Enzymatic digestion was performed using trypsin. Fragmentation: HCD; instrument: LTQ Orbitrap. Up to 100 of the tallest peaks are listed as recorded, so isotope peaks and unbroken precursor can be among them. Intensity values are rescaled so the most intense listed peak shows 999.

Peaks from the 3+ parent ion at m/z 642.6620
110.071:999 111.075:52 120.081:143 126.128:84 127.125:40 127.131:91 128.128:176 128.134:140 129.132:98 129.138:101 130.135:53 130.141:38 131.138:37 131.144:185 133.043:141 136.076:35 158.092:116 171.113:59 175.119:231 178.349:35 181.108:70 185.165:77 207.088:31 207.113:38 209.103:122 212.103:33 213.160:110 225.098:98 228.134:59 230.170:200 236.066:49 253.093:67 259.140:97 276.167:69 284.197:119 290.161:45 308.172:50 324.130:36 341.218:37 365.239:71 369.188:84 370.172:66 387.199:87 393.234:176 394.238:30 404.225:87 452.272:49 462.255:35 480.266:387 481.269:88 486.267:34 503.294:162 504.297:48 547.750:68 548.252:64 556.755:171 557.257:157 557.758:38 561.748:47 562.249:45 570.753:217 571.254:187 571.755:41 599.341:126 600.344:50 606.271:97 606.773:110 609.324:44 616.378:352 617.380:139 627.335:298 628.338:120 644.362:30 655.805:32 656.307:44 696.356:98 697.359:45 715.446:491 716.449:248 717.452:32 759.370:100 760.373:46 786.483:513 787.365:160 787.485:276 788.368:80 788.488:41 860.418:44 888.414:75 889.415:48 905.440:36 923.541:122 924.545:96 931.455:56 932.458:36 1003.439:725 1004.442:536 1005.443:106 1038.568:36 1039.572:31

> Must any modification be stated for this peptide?
Yes, as follows: a TMT 6/10/11-plex tag on the N-terminus and carbamidomethylation on C4.

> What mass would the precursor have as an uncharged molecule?
1924.964 Da, where the mass equals 3 times (m/z − 1.00728).

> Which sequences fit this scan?
(tmt)-YSFC(cam)TDHAVLVQTR
Probability correct: 99%
Other candidates: n/a

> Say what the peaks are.
imm H = 110.07; b6 = 1003.44; b6 isotope = 1004.44; y7 = 786.48; y6 = 715.45; b2 = 480.27; y5 = 616.38; b3 = 627.34; y7 isotope = 787.49; y6 isotope = 716.45; y1 = 175.12; b7++ = 570.75; cleaved tag = 230.17; b7++ isotope = 571.25; reporter = 131.14; reporter = 128.13; b1 = 393.23; y4 = 503.29; b4 = 787.37; imm F = 120.08; imm C(cam) = 133.04; reporter = 128.13; y5 isotope = 617.38; a3 = 599.34; internal-HA = 209.10; y8 = 923.54; b3 isotope = 628.34; internal-AVL = 284.20; y1-NH3 = 158.09; internal-VL = 213.16; b8++ isotope = 606.77; b6 2nd isotope = 1005.44; reporter = 129.14; a4 = 759.37; reporter = 129.13; internal-DH-CO = 225.10; b8++ = 606.27; y2-NH3 = 259.14; y8 isotope = 924.55; reporter = 127.13; b2 isotope = 481.27; y3-NH3 = 387.20; y3 = 404.23; reporter = 126.13; b4 isotope = 788.37; internal-VL-CO = 185.17; b5 = 888.41; a1 = 365.24; internal-HA-CO = 181.11; y2 = 276.17; internal-DH = 253.09; internal-VQ = 228.13; internal-AV = 171.11; reporter = 130.14; imm H isotope = 111.08; a3 isotope = 600.34; internal-HAV = 308.17; a2 = 452.27; b5 isotope = 889.42; y4 isotope = 504.30; b7-H2O++ = 561.75; a4 isotope = 760.37; b7-H2O++ isotope = 562.25; b9++ isotope = 656.31; a5 = 860.42; b3-H2O = 609.32; y7 2nd isotope = 788.49; b7++ 2nd isotope = 571.76; reporter = 127.13; reporter = 130.14; internal-LVQ = 341.22; reporter = 131.14; internal-DHA = 324.13; y9 = 1038.57; b2-H2O = 462.26; imm Y = 136.08; y4-NH3 = 486.27; b9++ = 655.81; y6 2nd isotope = 717.45; y9 isotope = 1039.57; b1 isotope = 394.24

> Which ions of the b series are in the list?
b1, b2, b3, b4, b5, b6, b7, b8 and b9.